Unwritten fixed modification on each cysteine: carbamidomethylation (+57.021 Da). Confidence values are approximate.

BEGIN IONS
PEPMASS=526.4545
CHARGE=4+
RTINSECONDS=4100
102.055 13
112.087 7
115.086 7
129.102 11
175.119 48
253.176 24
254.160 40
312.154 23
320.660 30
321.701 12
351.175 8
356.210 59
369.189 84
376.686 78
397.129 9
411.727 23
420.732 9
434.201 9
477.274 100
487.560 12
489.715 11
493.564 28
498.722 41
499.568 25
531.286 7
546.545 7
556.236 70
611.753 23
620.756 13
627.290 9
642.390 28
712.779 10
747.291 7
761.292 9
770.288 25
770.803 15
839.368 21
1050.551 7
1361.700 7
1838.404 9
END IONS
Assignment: RPDPDS(ph)DEDEDYERER [99%]
Formula: C80H120N25O40P
Theoretical neutral mass: 2101.7862 Da
Backbone bonds with an ion: 8 of 15
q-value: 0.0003
Annotation:
imm. E 102.055
imm. R-17 112.087
y1 175.119
b2 254.160
b3-18 351.175
b3 369.189
y5(2+) 376.686
y6(2+) 434.201
y7-18(2+) 489.715
y7(2+) 498.722
y8(2+) 556.236
y9-18(2+) 611.753
y9(2+) 620.756
y11-98(2+) 712.779
y12-98(2+) 770.288

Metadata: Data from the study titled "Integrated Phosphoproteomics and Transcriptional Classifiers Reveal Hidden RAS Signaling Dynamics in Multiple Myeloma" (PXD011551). Species: Homo sapiens. Cleaved with trypsin. Which instrument and fragmentation? Q Exactive Plus and HCD.